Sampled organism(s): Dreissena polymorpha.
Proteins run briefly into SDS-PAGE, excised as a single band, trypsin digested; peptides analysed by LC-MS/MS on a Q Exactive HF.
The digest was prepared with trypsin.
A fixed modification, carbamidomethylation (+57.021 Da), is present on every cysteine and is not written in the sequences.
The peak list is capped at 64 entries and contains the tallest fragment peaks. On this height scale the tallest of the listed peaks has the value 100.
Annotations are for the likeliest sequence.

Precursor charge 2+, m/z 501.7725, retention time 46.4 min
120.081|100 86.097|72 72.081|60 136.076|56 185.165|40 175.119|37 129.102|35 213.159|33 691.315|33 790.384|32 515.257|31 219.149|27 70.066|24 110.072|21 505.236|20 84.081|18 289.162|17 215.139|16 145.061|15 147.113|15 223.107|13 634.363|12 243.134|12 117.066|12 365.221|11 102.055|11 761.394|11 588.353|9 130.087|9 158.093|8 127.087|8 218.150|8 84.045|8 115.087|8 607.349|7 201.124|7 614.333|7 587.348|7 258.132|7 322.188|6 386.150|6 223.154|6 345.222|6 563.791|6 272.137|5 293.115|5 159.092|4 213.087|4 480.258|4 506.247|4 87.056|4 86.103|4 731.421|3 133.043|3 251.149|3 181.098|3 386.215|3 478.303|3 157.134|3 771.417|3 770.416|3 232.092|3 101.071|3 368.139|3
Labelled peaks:
72.081 imm. V
84.045 imm. E-H2O
86.097 imm. L/I
87.056 imm. N
102.055 imm. E
158.093 y(1)-NH3
159.092 imm. W
175.119 y(1)
185.165 a(2)
213.159 b(2)
272.137 y(2)-NH3
289.162 y(2)
505.236 y(4)
691.315 y(5)
790.384 y(6)
Possible identities:
- LVVWSENR | 0.99
Mods: none; Elemental formula: C45H71N13O13; Calculated mass: 1001.5294 Da; Mass error: +1.0 ppm; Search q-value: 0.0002; Protein match: Methylcrotonoyl-CoA carboxylase subunit alpha, mitochondrial (DPMN_100243, A0A9D4LFF0); Residues: 415-422; Species: Dreissena polymorpha; Measured neutral mass: 1001.530 Da